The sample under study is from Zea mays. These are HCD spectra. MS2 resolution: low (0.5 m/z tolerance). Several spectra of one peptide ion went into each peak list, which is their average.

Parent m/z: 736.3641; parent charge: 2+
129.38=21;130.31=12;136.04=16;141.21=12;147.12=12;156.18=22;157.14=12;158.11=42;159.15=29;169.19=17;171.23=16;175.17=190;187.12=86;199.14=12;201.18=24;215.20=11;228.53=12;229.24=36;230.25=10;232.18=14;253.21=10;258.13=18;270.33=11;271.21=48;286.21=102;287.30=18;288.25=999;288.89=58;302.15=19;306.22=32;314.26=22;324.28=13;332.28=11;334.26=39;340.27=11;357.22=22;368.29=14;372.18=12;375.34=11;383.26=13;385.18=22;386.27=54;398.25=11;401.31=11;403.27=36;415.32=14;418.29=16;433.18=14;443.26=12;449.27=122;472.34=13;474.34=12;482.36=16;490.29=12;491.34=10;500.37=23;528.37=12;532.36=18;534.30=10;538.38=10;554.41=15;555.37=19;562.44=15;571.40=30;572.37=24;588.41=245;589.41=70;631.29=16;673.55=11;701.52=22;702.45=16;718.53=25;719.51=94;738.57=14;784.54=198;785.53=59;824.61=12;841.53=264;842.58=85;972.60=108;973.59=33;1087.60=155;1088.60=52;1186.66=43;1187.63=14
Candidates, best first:
* GEVVDMGPVPGTTGR [secure]
Monoisotopic mass: 1470.7137 Da | Intensity explained: 43% | Order not shown by the fragments: G1-E2, P8-V9, P10-G14
Peak labels: y1 at 175.17 | y6 at 588.41 | y8 at 784.54 | y9 at 841.53 | y10 at 972.60 | y11 at 1087.60 | y12 at 1186.66 | b2 at 187.12 | b3 at 286.21 | b4 at 385.18 | b5 at 500.37 | y1-NH3 at 158.11 | y6-NH3 at 571.40 | a4 at 357.22 | y6 isotope at 589.41 | y9 isotope at 842.58 | y10 isotope at 973.59 | y11 isotope at 1088.60 | y12 isotope at 1187.63